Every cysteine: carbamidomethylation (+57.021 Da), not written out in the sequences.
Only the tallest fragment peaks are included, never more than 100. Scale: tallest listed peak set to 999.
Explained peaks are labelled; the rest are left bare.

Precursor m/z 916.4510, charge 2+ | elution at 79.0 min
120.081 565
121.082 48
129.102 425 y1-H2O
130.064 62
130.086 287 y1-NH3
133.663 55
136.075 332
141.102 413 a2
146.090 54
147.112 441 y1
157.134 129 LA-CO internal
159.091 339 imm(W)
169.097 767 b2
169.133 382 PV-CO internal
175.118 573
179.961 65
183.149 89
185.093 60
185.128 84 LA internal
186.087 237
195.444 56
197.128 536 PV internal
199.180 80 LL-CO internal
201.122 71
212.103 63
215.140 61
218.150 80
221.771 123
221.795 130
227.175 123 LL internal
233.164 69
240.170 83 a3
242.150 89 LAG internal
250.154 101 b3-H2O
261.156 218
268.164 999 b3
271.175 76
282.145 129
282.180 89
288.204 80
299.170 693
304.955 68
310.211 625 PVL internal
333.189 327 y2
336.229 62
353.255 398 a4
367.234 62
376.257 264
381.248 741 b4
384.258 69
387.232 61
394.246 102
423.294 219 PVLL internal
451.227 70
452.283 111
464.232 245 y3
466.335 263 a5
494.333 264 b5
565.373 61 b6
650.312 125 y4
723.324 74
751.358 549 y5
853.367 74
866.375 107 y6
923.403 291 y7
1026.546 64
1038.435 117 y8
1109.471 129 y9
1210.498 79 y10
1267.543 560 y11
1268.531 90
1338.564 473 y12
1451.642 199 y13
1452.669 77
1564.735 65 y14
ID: APVLLAGTADGN[Deamidated]TWMWK
P(correct): 98%
Calculated monoisotopic mass: 1830.8975 Da
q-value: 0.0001
Protein: Angio-associated migratory cell protein (Aamp, J3QN89)
Location: 188-204
Taxon: Mus musculus
Residues the ladder does not order: A1-P2

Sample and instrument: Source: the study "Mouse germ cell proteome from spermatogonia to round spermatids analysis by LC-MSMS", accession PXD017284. organism=Mus musculus. The sample: material: male germ cells; fraction: fraction 3. The enzyme used for digestion was trypsin. Instrument used: Q Exactive HF. Fragmentation used: HCD.